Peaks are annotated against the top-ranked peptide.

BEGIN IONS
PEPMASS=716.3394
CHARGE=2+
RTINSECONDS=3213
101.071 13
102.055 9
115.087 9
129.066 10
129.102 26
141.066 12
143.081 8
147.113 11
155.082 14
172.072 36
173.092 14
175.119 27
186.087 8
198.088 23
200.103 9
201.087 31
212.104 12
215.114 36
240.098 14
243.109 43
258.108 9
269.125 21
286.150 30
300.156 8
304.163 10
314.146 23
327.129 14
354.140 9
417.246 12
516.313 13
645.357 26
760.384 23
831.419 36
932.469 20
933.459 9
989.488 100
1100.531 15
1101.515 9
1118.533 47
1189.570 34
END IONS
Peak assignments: 175.12 y1 +R | 304.16 y2 +E | 417.25 y3 +L | 516.31 y4 +V | 645.36 y5 +E | 760.38 y6 +D | 831.42 y7 +A | 932.47 y8 +T | 989.49 y9 +G | 1118.53 y10 +E | 1189.57 y11 +A | 172.07 b3 +GGG | 243.11 b4 +A | 314.15 b5 +A | 286.15 y2-H2O | 1100.53 y10-H2O | 1101.52 y10-NH3 | 215.11 a4 | 101.07 internal-GA-CO | 115.09 internal-AA-CO | 129.07 internal-GA | 143.08 internal-AA | 155.08 internal-TA-H2O | 173.09 internal-TA | 186.09 internal-GGA | 200.10 internal-GAA | 201.09 internal-AE | 240.10 internal-AEG-H2O | 258.11 internal-AEG | 102.06 imm(E)
Call: GGGAAEGTADEVLER
Reliability: 99%
Lower-ranked matches: none close
Modifications: none
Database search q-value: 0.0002
From protein: Uncharacterized protein (D9Q98_000954, A0A9D4U0D2)
Position in protein: 95-109
Species: Chlorella vulgaris
Stretches of unproven order: none

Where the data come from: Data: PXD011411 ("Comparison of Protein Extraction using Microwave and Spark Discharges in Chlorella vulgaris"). organism=Chlorella vulgaris. Conditions of this sample: material: whole cells; treatment: spark discharge; extract: pellet; time: directly processed. The proteins had been digested by trypsin. Instrument: Q Exactive, HCD.